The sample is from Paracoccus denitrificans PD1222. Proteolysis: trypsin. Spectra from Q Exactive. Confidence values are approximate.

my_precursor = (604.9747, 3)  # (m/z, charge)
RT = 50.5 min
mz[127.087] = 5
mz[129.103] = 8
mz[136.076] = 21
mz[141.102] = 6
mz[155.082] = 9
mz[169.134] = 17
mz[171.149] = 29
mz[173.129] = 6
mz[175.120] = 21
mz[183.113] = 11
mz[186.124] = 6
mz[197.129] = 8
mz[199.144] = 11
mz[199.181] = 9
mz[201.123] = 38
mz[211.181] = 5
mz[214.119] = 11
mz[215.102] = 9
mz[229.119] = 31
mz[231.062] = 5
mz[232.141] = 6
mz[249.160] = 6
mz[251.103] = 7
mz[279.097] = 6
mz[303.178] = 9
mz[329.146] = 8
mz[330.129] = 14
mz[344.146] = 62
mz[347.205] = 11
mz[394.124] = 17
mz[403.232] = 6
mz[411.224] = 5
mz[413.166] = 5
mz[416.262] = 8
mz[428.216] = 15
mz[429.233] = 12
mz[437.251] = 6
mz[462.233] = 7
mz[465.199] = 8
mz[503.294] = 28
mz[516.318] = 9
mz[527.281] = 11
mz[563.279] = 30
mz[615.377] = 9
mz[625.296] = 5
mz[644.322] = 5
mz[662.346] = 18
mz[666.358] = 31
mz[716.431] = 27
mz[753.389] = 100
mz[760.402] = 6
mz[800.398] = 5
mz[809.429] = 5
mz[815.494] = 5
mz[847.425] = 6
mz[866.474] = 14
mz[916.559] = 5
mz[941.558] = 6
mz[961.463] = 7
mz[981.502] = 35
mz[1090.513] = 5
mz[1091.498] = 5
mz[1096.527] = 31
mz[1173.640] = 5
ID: VDVNVPVENGQVTDATR (prob. 0.99)
PTMs: none
Explained intensity: 16%
From protein: Phosphoglycerate kinase (pgk, A1B3B8)
Organism: Paracoccus denitrificans
Observed mass: 1811.902 Da
Residues whose order the peaks leave open: V1-D2, V3-N4, P6-V7, G10-Q11, A15-T16
Annotated peaks: 563.279 is y5; 175.120 is y1; 662.346 is y6; 428.216 is b4; 347.205 is y3; 527.281 is b5; 215.102 is b2; 462.233 is y4; 961.463 is y9; 847.425 is y8; 1090.513 is y10